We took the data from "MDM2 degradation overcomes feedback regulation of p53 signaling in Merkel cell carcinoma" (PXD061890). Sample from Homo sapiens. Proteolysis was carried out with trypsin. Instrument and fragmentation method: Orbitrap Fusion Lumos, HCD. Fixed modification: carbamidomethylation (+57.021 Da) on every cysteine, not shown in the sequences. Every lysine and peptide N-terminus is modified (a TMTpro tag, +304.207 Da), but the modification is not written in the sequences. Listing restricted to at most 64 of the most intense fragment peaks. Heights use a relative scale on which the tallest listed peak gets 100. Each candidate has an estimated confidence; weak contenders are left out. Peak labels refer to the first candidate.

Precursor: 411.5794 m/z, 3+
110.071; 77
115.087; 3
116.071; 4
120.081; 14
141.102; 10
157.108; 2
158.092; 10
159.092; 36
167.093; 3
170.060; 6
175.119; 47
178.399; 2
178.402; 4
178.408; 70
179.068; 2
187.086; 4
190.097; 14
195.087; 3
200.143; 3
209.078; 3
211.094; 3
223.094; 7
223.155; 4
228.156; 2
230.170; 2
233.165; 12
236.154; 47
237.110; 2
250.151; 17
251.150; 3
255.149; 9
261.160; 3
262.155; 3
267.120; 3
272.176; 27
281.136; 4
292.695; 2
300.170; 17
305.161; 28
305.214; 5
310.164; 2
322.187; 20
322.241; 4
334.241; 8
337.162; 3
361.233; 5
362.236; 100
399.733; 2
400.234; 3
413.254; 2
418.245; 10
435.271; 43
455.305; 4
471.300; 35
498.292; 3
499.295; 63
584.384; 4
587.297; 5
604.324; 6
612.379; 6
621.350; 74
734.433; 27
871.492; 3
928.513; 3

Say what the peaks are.
175.12 is y1 +R, 322.19 is y2 +F, 435.27 is y3 +L, 621.35 is y4 +W, 734.43 is y5 +L, 871.49 is y6 +H, 362.24 is b1 +G, 499.30 is b2 +H, 250.15 is b2^2+, 612.38 is b3 +L, 399.73 is b4^2+ +W, 157.11 is y1-18, 158.09 is y1-17, 305.16 is y2-17, 418.25 is y3-17, 604.32 is y4-17, 334.24 is a1, 471.30 is a2, 584.38 is a3, 223.16 is internal HL-28, 233.17 is internal LF-28, 251.15 is internal HL, 261.16 is internal LF, 272.18 is internal LW-28, 300.17 is internal LW, 413.25 is internal LWL, 110.07 is imm. H, 120.08 is imm. F, 159.09 is imm. W, 305.21 is intact tag

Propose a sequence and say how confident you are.
GHLWLFR (confident)

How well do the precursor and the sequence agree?
Error +1.1 ppm vs. calculated m/z 411.5790.

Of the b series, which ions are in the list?
b1, b2, b3 and b4.

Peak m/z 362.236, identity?
m/z 362.236 is b1: the first residue (G), charge 1+.